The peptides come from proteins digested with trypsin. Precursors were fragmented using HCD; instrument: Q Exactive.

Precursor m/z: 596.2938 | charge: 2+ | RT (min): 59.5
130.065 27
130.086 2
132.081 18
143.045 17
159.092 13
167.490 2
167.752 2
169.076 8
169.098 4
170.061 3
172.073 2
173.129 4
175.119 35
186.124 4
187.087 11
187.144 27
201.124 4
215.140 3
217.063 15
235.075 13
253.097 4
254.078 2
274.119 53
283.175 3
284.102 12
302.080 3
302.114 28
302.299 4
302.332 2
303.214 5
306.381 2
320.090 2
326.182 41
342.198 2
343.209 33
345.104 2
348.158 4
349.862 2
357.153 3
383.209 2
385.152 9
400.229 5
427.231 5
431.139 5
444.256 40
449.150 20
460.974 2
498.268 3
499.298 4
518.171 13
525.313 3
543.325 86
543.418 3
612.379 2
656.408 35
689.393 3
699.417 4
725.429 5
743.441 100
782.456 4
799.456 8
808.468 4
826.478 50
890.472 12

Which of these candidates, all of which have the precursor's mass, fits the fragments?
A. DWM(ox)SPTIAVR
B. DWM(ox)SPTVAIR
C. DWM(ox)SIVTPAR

C, i.e. DWM(ox)SIVTPAR.

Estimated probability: 0.99
Fragment annotation: y1 (175.12); y3 (343.21); y4 (444.26); y5 (543.33); y6 (656.41); y7 (743.44); y8 (890.47); b2 (302.11); b3 (449.15); y3-NH3 (326.18); y4-NH3 (427.23); y5-H2O (525.31); y7-H2O (725.43); y8-CH4SO (826.48); b2-H2O (284.10); b3-CH4SO (385.15); b3-H2O (431.14); b4-H2O (518.17); a2 (274.12); PA internal (169.10); SI-CO internal (173.13); SI internal (201.12); M(ox)S-H2O internal (217.06); M(ox)S internal (235.08); M(ox)SI internal (348.16); W immonium (159.09)